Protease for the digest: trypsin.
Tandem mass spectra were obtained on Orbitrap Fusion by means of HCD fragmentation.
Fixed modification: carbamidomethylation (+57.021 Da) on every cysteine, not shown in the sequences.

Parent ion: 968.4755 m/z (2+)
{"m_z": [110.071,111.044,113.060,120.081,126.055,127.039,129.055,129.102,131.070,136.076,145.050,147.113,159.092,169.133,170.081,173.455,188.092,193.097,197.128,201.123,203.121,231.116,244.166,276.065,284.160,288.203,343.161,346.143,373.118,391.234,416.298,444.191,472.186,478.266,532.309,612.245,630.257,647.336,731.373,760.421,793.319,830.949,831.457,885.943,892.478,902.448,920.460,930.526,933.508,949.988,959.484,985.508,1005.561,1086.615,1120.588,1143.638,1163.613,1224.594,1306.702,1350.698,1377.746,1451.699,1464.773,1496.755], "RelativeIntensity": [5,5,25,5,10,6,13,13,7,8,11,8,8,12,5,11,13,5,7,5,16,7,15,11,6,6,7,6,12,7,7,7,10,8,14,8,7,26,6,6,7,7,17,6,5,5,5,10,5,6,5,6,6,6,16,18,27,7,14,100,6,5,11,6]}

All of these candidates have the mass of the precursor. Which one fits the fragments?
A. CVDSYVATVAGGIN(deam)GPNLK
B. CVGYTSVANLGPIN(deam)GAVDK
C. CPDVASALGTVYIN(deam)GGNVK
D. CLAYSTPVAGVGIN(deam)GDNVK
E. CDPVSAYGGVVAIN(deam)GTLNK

E. Matching b and y ions: 1 for A, 1 for B, 6 for C, 1 for D and 17 for E.

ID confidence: 98%
Fragment ions:
- y1, 147.113
- y5, 532.309
- y6, 647.336
- y7, 760.421
- y8, 831.457
- y9, 930.526
- y11, 1086.615
- y12, 1143.638
- y13, 1306.702
- y14, 1377.746
- y15, 1464.773
- y17++, 830.949
- b2, 276.065
- b3, 373.118
- b4, 472.186
- b6, 630.257
- b7, 793.319
- y1-H2O, 129.102
- b6-H2O, 612.245
- a4, 444.191
- internal PVS, 284.160
- immonium Y, 136.076